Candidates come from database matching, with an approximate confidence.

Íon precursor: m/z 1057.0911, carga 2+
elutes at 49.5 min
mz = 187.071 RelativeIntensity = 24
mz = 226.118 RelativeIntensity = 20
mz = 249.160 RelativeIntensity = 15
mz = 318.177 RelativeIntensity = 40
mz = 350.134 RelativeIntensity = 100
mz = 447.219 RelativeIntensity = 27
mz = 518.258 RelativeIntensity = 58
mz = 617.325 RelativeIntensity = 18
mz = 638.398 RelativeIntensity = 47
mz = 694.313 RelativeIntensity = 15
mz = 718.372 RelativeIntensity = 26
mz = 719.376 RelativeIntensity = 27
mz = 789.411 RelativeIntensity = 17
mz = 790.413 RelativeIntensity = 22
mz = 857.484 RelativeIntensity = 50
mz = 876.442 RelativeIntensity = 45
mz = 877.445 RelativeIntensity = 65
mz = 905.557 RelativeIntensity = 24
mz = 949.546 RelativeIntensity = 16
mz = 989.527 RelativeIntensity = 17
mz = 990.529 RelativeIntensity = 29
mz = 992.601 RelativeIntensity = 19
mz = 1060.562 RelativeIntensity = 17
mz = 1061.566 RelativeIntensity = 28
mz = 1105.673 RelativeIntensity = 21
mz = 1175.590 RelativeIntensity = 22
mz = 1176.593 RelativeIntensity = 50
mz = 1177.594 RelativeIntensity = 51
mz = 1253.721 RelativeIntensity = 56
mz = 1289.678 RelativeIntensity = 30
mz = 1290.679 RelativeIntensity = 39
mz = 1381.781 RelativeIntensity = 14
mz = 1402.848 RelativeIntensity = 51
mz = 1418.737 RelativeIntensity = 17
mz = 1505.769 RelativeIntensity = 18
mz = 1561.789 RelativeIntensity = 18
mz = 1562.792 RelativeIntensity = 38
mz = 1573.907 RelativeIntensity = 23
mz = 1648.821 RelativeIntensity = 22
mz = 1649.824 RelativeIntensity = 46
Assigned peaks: 638.398 [y6]; 905.557 [y9]; 1105.673 [y11]; 1402.848 [y14]; 1573.907 [y16]; 949.546 [y19++]; 694.313 [b8-NH3]
Best match: GASPQVGNPSILSPAVPVAPVR (prob. 90%)
PTMs: none | Formula: C94H157N27O28 | Mass error: -0.7 ppm | Share of listed intensity explained: 15% | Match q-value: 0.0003 | Protein's organism: Synechocystis sp. | Measured neutral mass: 2112.168 Da | Order taken from the database: G1-S3, P4-V6, G7-N8, P9-I11, L12-S13, P14-V16, P17-R22
Looks chimeric with: GEYLSGSQLDALSATVAEGNK (2+, m/z 1055.52): 187.071 [b2]; 318.177 [y3]; 350.134 [b3]; 447.219 [y4]; 518.258 [y5]; 617.325 [y6]; 718.372 [y7]; 789.411 [y8]; 876.442 [y9]; 989.527 [y10]; 1060.562 [y11]; 1175.590 [y12]

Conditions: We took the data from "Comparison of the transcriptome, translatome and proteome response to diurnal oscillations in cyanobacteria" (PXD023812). Taxonomy: Synechocystis sp. PCC 6803 substr. GT-I. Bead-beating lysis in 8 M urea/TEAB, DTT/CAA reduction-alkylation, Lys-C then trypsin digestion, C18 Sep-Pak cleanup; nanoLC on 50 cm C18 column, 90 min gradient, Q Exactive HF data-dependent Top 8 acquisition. The sample: strain: PCC 6803 substrain GT-I; material: cells; medium: BG-11; setting: turbidostat photobioreactor, artificial day-night light regime, 7% CO2. enzyme=trypsin. The spectra come from Q Exactive HF, and fragmentation was by HCD.